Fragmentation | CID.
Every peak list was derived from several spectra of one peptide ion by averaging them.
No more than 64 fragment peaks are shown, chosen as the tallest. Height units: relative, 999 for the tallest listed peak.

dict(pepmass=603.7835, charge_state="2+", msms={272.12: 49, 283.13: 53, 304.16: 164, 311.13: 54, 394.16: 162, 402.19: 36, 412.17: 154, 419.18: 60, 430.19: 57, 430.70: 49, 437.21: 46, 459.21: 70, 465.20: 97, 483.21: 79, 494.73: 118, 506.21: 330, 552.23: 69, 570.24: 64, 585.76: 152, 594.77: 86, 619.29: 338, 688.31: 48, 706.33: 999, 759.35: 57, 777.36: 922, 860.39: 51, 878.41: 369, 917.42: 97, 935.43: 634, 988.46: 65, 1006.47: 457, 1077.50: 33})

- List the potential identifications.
  EAAGTASLSDER
Posterior probability: 99%

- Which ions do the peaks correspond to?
  - 304.16: y2
- 419.18: y3
- 506.21: y4
- 619.29: y5
- 706.33: y6
- 777.36: y7
- 878.41: y8
- 935.43: y9
- 1006.47: y10
- 1077.50: y11
- 272.12: b3
- 430.19: b5
- 688.31: y6-H2O
- 759.35: y7-H2O
- 860.39: y8-H2O
- 430.70: y8-H2O 2+
- 917.42: y9-H2O
- 459.21: y9-H2O 2+
- 988.46: y10-H2O
- 494.73: y10-H2O 2+
- 311.13: b4-H2O
- 412.17: b5-H2O
- 483.21: b6-H2O
- 570.24: b7-H2O
- 402.19: a5
- 594.77: parent-H2O 2+

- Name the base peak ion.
  The signal at m/z 706.33 corresponds to y6, namely the last 6 residues (SLSDER), charge 1+.

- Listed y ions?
  y2, y3, y4, y5, y6, y7, y8, y9, y10 and y11.

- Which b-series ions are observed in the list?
  b3 and b5.

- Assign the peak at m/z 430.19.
  The signal at m/z 430.19 corresponds to b5, namely the first 5 residues (EAAGT), charge 1+.